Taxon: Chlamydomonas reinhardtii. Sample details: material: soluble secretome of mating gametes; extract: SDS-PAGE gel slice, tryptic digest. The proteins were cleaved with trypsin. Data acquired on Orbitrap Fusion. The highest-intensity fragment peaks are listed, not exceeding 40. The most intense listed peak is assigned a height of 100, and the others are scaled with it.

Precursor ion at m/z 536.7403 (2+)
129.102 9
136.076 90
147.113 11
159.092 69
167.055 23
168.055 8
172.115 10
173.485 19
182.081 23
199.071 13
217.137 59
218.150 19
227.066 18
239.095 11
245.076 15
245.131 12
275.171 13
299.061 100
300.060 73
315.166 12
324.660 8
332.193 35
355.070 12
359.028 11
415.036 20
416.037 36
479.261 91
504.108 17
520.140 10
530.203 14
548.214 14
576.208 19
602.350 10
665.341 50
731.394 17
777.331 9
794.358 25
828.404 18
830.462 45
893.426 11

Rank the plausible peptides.
EDYWFNAK
Confidence: 99%

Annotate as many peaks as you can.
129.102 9 y1-H2O
136.076 90 immonium Y
147.113 11 y1
159.092 69 immonium W
167.055 23 ?
168.055 8 ?
172.115 10 ?
173.485 19 ?
182.081 23 ?
199.071 13 ?
217.137 59 ?
218.150 19 y2
227.066 18 b2-H2O
239.095 11 ?
245.076 15 b2
245.131 12 ?
275.171 13 ?
299.061 100 ?
300.060 73 ?
315.166 12 y3-NH3
324.660 8 y5-NH3(2+)
332.193 35 y3
355.070 12 ?
359.028 11 ?
415.036 20 ?
416.037 36 ?
479.261 91 y4
504.108 17 ?
520.140 10 ?
530.203 14 ?
548.214 14 ?
576.208 19 b4-H2O
602.350 10 ?
665.341 50 y5
731.394 17 ?
777.331 9 ?
794.358 25 ?
828.404 18 y6
830.462 45 ?
893.426 11 ?